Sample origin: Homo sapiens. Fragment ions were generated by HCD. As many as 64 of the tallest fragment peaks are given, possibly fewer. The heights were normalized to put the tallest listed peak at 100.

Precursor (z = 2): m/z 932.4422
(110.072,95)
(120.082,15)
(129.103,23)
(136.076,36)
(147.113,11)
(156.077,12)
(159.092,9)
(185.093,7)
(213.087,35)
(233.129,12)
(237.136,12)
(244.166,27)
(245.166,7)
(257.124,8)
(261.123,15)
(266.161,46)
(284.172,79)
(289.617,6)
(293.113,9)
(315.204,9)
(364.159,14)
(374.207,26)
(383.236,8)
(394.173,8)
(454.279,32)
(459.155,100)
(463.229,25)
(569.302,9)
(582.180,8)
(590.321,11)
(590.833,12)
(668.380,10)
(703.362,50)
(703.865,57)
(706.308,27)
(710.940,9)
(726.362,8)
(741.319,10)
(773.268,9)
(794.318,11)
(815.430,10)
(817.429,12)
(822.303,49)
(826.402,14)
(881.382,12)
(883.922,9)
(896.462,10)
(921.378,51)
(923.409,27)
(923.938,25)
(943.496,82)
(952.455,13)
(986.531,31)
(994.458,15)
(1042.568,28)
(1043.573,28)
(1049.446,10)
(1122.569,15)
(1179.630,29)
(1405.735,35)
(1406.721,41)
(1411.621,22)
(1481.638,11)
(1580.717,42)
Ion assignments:
mz,ion
147.113,y1+ +K
284.172,y2+ +H
383.236,y3+ +V
454.279,y4+ +A
569.302,y5+ +D
668.380,y6+ +V
815.430,y7+ +F
943.496,y9+ +GA
1042.568,y10+ +V
1179.630,y11+ +H
590.321,y11++
1405.735,y13+ +PE
703.362,y13++
826.402,y15++ +MD
883.922,y16++ +D
213.087,b2+ +PD
459.155,b4+ +MD
822.303,b7+ +PEH
921.378,b8+ +V
1049.446,b10+ +GA
1481.638,b14+
741.319,b14++
1580.717,b15+ +V
129.103,y1-H2O+
266.161,y2-H2O+
185.093,a2+
794.318,a7+
923.938,precursor-NH3++
237.136,int(HV)
364.159,int(PEH)
463.229,int(PEHV)
110.072,H immonium
120.082,F immonium
703.865,y13++ isotope
1043.573,y10+ isotope
Possible sequences:
1) PDMDPEHVGAFVDAVHK (confidence 99%)
Modified residues: none; Calculated monoisotopic mass: 1862.8621 Da; Mass error: +4.1 ppm; Bond coverage: 13 of 16; Neutral mass: 1862.870 Da; Order taken from the database: M3-D4, P5-E6, G9-A10